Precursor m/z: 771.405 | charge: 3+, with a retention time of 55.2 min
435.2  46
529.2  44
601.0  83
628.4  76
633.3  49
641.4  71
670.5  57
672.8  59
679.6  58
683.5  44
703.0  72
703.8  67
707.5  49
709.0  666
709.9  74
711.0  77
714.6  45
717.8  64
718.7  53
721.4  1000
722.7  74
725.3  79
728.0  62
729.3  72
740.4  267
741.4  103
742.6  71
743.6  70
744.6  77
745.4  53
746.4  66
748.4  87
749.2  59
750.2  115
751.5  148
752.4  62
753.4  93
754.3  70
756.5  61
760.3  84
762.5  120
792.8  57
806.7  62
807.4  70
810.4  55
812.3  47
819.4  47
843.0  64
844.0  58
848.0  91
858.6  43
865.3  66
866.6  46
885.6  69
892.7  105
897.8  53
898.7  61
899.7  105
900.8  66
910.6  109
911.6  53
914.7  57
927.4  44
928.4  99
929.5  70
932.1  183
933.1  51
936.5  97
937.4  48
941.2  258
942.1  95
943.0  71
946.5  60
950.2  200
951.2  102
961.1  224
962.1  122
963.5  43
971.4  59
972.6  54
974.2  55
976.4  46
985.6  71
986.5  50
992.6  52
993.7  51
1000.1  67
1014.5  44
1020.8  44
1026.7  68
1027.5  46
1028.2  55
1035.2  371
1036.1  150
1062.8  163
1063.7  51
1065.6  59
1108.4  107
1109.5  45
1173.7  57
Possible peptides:
* GMPKDVTELYLEGNHLTAVPK: 99%
Mods: none | Elemental formula: C103H166N26O32S | Intensity explained: 24% | Cleavages seen: 7 of 20 | Protein match: Slit homolog 3 protein (Slit3, Q9WVB4) | Position in protein: 749-769 | Organism: Mus musculus | Neutral mass: 2311.193 Da | Stretches of unproven order: G1-M2, P3-D5, V6-T7, E8-L11, G13-L16, T17-V19, P20-K21
Peak assignments: 529.2: b5; 709.0: y19+++; 729.3: b7; 748.4: y7-NH3; 892.7: y16++; 899.7: b16++; 936.5: y9; 937.4: y9 isotope; 941.2: b17-H2O++ or y17-H2O++; 950.2: y17++ or b17++; 1035.2: b19++; 1062.8: y19++; 1065.6: y10

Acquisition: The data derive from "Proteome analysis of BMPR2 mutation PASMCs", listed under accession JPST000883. This sample is of Mus musculus origin. Sample details: material: pulmonary artery smooth muscle cells; treatment: hypoxia. The proteins had been digested by trypsin. The experiment used Orbitrap Fusion ETD as its mass spectrometer. Expect fragment mass errors of up to 0.5 m/z.